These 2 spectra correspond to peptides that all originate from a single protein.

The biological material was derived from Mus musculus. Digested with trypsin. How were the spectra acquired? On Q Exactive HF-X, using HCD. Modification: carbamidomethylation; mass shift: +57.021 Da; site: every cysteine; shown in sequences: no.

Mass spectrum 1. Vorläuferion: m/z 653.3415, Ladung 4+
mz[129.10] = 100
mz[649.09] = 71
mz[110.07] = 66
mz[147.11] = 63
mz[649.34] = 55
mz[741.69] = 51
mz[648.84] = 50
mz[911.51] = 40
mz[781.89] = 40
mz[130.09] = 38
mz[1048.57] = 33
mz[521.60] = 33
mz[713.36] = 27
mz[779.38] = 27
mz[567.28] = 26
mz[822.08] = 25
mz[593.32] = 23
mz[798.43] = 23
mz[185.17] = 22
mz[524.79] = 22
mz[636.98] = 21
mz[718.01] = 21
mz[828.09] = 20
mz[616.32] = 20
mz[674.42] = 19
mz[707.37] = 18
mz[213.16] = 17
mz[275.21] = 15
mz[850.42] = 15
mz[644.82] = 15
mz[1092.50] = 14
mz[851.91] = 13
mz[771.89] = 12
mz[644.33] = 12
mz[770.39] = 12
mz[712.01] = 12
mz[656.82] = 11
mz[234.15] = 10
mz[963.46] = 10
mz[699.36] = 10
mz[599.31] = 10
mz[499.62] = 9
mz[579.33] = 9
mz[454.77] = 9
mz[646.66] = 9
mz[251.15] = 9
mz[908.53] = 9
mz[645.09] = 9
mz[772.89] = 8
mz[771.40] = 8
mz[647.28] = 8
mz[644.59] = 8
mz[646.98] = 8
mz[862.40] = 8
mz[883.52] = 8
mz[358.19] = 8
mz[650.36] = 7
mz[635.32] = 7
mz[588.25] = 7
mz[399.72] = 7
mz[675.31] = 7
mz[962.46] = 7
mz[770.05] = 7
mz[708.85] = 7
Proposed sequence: SNRPLMVIHHLDECPHSQALKK
Match probability: 99%
Assigned peaks:
129.10  y1-H2O
649.09  parent-NH3++++
110.07  imm H
147.11  y1
649.34  parent-NH3++++ M+1
741.69  b19+++
648.84  parent-H2O++++
911.51  b8
781.89  y13++
130.09  y1-NH3
1048.57  b9
521.60  y13+++
713.36  y12++
779.38  b20+++
567.28  y14+++
822.08  b21+++
593.32  b10++
798.43  b7
185.17  int VI-CO
524.79  b9++
718.01  b18+++
674.42  y6
707.37  b12++
213.16  int VI
275.21  y2
850.42  y14++
851.91  b14++
771.89  b13++
656.82  y11++
699.36  b6
599.31  y10++
454.77  y8++
251.15  int IH
908.53  y8
772.89  y13-H2O++
883.52  a8
358.19  b3
399.72  b7++

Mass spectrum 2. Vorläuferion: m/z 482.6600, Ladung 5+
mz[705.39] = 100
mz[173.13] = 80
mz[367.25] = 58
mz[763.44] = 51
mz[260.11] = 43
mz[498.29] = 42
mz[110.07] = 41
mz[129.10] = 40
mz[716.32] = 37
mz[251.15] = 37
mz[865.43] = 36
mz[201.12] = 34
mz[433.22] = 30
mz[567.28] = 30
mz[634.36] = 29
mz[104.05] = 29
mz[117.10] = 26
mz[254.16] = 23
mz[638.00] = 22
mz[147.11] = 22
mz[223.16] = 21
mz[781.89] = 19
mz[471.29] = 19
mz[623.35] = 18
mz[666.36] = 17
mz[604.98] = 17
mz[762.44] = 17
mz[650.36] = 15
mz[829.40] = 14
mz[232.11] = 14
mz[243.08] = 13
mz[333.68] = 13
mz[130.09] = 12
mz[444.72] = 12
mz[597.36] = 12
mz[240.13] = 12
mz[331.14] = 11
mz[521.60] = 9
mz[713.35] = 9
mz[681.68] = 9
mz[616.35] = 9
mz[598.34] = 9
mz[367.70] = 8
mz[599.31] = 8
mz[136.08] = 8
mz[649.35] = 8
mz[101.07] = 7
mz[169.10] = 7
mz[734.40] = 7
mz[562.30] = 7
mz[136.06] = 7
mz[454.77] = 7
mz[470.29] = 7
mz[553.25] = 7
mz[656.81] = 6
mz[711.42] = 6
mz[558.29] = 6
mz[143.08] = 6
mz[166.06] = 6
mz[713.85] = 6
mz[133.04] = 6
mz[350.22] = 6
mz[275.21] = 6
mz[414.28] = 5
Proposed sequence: RPLMVIHHLDECPHSQALKK
Match probability: 99%
Assigned peaks:
367.25  b3
498.29  b4
110.07  imm H
129.10  y1-H2O
567.28  y14+++
104.05  imm M
254.16  b2
638.00  y16+++
147.11  y1
781.89  y13++
604.98  y15+++
130.09  y1-NH3
597.36  b5
521.60  y13+++
681.68  y17+++
599.31  y10++
101.07  imm Q
454.77  y8++
470.29  a4
133.04  imm C(cam)
350.22  b3-NH3
275.21  y2

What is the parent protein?
Anterior gradient protein 2 homolog (Agr2, O88312).

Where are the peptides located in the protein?
SNRPLMVIHHLDECPHSQALKK (68-89), RPLMVIHHLDECPHSQALKK (70-89).

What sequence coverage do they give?
covered=22; length=175 residues; coverage=13%